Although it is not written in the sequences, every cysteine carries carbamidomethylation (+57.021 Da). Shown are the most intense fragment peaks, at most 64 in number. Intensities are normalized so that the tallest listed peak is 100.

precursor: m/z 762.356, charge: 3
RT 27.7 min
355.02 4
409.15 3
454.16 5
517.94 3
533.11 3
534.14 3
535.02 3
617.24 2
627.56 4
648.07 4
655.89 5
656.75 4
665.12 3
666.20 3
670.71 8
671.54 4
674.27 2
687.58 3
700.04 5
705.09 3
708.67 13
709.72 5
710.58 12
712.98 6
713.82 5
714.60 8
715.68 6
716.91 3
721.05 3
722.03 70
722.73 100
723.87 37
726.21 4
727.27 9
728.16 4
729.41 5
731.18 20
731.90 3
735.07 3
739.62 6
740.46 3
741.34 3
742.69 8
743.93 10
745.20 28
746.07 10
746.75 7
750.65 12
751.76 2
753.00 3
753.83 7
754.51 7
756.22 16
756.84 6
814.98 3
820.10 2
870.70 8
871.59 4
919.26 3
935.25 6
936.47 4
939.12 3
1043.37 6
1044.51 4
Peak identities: [(870.70, "y17^2"), (722.73, "b14^2"), (727.27, "y7 or y14^2")]
Plausible peptides:
- QASEETDAISGEKPDGTPNPNK | fairly high
Modifications: none
Calculated monoisotopic mass: 2284.0455 Da
Intensity explained: 21%
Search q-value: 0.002
Neutral mass: 2284.046 Da
Order taken from the database: Q1-E5, T6-P14, D15-K22

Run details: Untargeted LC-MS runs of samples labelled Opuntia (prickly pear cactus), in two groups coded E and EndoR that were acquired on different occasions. Digestion: trypsin. Method used for fragmentation: CID. Fragments were measured at unit resolution, so match them within 0.5 m/z.